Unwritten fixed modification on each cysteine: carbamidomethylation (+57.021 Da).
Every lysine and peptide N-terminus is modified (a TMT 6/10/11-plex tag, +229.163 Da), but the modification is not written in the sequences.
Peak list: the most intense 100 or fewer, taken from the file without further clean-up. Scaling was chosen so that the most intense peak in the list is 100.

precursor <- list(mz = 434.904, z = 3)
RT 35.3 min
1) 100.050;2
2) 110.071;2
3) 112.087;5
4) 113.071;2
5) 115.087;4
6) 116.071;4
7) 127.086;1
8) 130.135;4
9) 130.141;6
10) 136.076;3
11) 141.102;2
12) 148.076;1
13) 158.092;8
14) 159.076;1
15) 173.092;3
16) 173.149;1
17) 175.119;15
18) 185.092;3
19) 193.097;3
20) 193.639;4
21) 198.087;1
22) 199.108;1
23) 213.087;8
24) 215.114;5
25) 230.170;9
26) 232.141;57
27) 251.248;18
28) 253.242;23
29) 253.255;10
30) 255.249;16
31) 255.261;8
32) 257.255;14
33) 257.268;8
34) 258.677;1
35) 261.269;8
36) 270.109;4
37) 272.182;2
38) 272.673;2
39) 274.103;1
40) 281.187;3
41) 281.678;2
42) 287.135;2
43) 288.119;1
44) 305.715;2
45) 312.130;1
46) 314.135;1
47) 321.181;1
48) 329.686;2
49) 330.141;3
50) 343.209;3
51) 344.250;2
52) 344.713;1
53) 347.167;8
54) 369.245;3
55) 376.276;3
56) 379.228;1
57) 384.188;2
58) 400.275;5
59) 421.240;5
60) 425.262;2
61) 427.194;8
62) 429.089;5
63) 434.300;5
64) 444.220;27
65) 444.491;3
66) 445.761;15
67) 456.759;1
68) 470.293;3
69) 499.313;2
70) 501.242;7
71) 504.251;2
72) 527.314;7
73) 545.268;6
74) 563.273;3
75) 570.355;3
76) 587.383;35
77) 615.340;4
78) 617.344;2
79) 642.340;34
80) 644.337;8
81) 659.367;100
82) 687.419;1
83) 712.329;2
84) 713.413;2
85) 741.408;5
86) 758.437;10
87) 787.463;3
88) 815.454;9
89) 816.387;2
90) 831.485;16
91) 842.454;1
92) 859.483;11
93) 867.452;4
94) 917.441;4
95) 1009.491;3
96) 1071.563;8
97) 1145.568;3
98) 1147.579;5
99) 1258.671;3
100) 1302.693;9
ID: RTGDVTPDGR
Confidence: near certain
Could also be: -
Calculated monoisotopic mass: 1301.6891 Da | Cleavages seen: 9 of 9 | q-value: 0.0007
Peak labels: Imm-R-NH3 (112.087), reporter (130.135), reporter (130.141), y1-NH3 (158.092), internal-TG (159.076), y1 (175.119), internal-PD-CO (185.092), b1++ (193.639), internal-TP (199.108), internal-PD (213.087), y2-NH3 (215.114), whole tag (230.170), y2 (232.141), internal-PDG (270.109), b3++ (272.673), internal-TGD (274.103), internal-TPD (314.135), b4-H2O++ (321.181), y3-NH3 (330.141), y3 (347.167), b6-H2O++ (421.240), y4-NH3 (427.194), y4 (444.220), b2-NH3 (470.293), b3-NH3 (527.314), y5 (545.268), b4-NH3 (642.340), y6 (644.337), b4 (659.367), b5-NH3 (741.408), b5 (758.437), y8 (816.387), a6 (831.485), b6-NH3 (842.454), b6 (859.483), y9 (917.441), b8 (1071.563), precursor (1302.693)

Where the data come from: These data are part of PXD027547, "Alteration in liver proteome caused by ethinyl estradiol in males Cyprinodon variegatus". The sample is from Cyprinodon variegatus. Recorded for this sample: run type: fraction series; material: liver; sex: male; TMT mix: 5 ethinyl estradiol 100 ng/L pools and 5 solvent control (DMSO) pools; time: 7 days exposure. The proteins were cleaved with trypsin. The mass spectrometer used for acquisition was LTQ Orbitrap Elite.